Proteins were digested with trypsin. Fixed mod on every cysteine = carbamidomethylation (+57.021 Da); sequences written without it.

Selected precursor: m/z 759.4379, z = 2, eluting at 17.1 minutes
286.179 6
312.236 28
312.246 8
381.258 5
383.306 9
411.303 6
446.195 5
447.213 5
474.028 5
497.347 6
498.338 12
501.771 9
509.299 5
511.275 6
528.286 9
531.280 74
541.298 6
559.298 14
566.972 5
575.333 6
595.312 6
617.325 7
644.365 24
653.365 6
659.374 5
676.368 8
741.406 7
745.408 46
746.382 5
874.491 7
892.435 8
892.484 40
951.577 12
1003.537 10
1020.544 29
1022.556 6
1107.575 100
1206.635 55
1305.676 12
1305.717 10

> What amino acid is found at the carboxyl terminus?
That is lysine (K).

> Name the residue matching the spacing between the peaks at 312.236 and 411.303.
The gap equals 99.067 and corresponds to valine (V), which has a residue mass of 99.068.

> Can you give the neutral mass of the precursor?
Multiplying (m/z − 1.00728) by 2 gives a neutral mass of 1516.861 Da.

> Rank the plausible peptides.
VLVVSQFTLPADTK
Assignment confidence: confident, 99%

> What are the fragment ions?
internal VVS 286.18 | b3 312.24 | a4 383.31 | b4 411.30 | b5 498.34 | y9-18(2+) 501.77 | y5 531.28 | y11-17(2+) 595.31 | y6 644.37 | y12(2+) 653.37 | y7 745.41 | b8 874.49 | y8 892.48 | y9 1020.54 | y10 1107.58 | y11 1206.64 | y12 1305.72

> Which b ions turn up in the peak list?
b3, b4, b5 and b8.

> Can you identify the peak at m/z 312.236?
The signal at m/z 312.236 corresponds to b3, namely the first 3 residues (VLV), charge 1+.

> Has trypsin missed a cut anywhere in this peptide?
No missed sites.